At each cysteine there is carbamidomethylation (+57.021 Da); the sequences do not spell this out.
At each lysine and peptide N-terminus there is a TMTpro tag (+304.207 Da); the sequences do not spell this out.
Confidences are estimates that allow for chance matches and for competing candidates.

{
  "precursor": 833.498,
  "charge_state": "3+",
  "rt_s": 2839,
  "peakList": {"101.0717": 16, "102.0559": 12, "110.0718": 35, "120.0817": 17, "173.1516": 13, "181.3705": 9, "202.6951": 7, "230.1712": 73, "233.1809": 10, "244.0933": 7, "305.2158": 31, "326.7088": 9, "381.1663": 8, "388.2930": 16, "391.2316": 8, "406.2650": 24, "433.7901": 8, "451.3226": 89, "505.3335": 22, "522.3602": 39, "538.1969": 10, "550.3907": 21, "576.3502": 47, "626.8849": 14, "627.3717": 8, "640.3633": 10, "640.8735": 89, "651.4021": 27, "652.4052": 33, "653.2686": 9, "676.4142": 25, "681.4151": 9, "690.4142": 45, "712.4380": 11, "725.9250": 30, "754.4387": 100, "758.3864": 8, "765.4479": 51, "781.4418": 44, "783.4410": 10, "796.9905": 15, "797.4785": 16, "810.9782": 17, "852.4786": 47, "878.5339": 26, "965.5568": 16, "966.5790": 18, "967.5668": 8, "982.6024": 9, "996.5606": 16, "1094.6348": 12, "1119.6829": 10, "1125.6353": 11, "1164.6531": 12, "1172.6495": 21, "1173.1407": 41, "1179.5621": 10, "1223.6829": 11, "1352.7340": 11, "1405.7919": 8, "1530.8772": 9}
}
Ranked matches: {"KEGLDEVAGIINEAK": 0.99}
PTMs: only the fixed ones; Molecular formula: C92[13C]21H191N21[15N]6O34; Share of listed intensity explained: 47%; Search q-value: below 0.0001; Protein: Cytoskeleton-associated protein 5 (Ckap5, A2AGT5); Taxon: Mus musculus; Measured neutral mass: 2497.472 Da; Order taken from the database: K1-E2, G3-D5
Ions assigned: [(102.0559, "Imm-E"), (244.0933, "int NE"), (305.2158, "tag ion"), (433.7901, "b2 2+"), (451.3226, "y1"), (505.3335, "y2-NH3"), (522.3602, "y2"), (576.3502, "b5 2+"), (640.8735, "b6 2+"), (651.4021, "y3"), (690.4142, "b7 2+"), (725.9250, "b8 2+"), (754.4387, "b9 2+"), (765.4479, "y4"), (810.9782, "b10 2+"), (878.5339, "y5"), (1119.6829, "y8")]

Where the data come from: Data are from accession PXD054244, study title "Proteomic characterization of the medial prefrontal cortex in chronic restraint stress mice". The sample was prepared from Mus musculus. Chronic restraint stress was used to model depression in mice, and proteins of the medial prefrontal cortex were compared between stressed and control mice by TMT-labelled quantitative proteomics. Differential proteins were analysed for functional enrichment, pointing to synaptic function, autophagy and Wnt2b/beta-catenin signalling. Sample conditions: material: medial prefrontal cortex. Enzyme used for proteolysis: trypsin. The peptides were measured on Orbitrap Fusion Lumos.